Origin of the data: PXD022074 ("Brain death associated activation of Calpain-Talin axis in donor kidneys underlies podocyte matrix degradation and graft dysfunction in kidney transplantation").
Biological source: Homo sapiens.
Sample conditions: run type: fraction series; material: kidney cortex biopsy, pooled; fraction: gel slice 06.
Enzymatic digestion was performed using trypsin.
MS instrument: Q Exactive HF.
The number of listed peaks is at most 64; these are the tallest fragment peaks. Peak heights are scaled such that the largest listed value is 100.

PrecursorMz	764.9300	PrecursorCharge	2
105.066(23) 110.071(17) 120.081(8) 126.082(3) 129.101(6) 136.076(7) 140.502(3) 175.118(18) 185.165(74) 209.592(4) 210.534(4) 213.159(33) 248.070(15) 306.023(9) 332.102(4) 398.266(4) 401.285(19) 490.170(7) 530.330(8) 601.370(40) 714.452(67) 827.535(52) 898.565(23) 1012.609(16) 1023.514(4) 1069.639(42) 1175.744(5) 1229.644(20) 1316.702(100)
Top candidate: IVSC[Carbamidomethyl]GNAIIAELLR, 0.99
Mods: carbamidomethylation on C4; Molecular formula: C66H117N19O20S; Bonds covered: 11 of 13; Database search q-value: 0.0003; Protein match: WASH complex subunit 5 (WASHC5, Q12768); Species: Homo sapiens; Order not fixed by the main ion series: I1-V2
Annotation: 1316.702: y12; 185.165: a2; 714.452: y6; 827.535: y7; 1069.639: y10; 601.370: y5; 213.159: b2; 898.565: y8; 1229.644: y11; 401.285: y3; 175.118: y1; 1012.609: y9; 248.070: SC[Carbamidomethyl] internal; 530.330: y4; 332.102: C[Carbamidomethyl]GN internal